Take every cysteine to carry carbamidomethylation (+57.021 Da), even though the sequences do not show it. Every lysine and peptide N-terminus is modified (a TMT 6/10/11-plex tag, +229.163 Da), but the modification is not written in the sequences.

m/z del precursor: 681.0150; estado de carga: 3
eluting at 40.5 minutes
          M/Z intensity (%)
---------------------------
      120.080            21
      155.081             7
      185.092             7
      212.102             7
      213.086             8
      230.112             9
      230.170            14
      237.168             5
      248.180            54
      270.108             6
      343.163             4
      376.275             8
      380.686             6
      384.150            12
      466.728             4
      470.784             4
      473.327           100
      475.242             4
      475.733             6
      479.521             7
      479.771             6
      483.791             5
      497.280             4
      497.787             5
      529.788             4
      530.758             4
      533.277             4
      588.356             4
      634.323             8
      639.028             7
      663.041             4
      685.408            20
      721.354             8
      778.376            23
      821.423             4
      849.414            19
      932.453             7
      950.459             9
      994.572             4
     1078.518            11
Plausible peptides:
  SESTSGATQFMPDPK: near certain
Modifications: only the fixed ones; Formula: C82[13C]8H143N19[15N]2O30S; Error: -0.4 ppm; Share of listed intensity explained: 65%; From protein: MICOS complex subunit MIC27 (APOOL, Q6UXV4); Position in protein: 235-249; Protein's organism: Homo sapiens
Marked peaks: 376.275 = y1, 473.327 = y2, 237.168 = y2²⁺, 588.356 = y3, 685.408 = y4, 533.277 = b3, 634.323 = b4, 721.354 = b5, 778.376 = b6, 849.414 = b7, 950.459 = b8, 1078.518 = b9, 932.453 = b8-H2O, 821.423 = a7, 185.092 = internal PD-CO, 212.102 = internal TQ-H2O, 213.086 = internal PD, 230.112 = internal TQ, 120.080 = immonium F, 230.170 = tag ion

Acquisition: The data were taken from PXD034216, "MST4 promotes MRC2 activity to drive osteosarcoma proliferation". Organism(s): Homo sapiens. Conditions of this sample: strain: SaOS-2; material: osteosarcoma cells; tmt mix: MST4 overexpression and empty vector control, three replicates each. Enzyme: trypsin. Data were collected with HCD fragmentation on Orbitrap Fusion.